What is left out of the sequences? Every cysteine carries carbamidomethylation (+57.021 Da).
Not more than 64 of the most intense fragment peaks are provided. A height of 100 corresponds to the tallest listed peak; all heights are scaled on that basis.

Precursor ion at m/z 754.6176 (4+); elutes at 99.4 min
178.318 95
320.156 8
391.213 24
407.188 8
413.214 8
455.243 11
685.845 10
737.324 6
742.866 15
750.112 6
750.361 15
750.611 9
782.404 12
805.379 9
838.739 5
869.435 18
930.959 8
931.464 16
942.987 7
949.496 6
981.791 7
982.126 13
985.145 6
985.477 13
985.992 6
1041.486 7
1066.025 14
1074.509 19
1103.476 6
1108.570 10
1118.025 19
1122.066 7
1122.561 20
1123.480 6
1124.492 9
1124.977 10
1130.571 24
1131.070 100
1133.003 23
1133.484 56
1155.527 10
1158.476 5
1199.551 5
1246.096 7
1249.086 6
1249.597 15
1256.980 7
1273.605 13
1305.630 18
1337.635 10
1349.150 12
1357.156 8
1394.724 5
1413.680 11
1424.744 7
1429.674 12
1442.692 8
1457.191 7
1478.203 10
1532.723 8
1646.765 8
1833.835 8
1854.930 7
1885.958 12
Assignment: SSQSLVYSDGNTYLNWFQQRPGQSPR - 99%
Molecular formula: C132H195N39O43; Theoretical neutral mass: 3014.4271 Da; Mass error: +4.7 ppm; Backbone bonds with an ion: 15 of 25; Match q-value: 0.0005
Peak assignments: 805.379 y20+++ | 1357.156 y23++ | 391.213 z7++ | 455.243 z8++ | 685.845 z11++ | 742.866 z12++ | 931.464 z15++ | 1074.509 z18++ | 1118.025 z19++ | 1199.551 z20++ | 1249.086 z21++ | 1305.630 z22++ | 1349.150 z23++ | 320.156 c3 | 407.188 c4 | 782.404 c7 | 869.435 c8 | 1041.486 c10 | 1155.527 c11 | 1532.723 c14 | 1646.765 c15 | 1273.605 c22++ | 1337.635 c23++ | 1429.674 c25++ | 930.959 y15-NH3++ | 750.112 precursor-H2O++++ | 750.361 precursor-NH3++++ | 750.611 precursor-NH3++++ M+1 | 1249.597 z21++ M+1

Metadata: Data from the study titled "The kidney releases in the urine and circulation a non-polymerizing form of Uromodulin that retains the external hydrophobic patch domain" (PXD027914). The sample originates from Homo sapiens. Conditions of this sample: method: Orbitrap Fusion Lumos, trypsin digest, EThcD. The enzyme used for digestion was trypsin. Which fragmentation method? EThcD.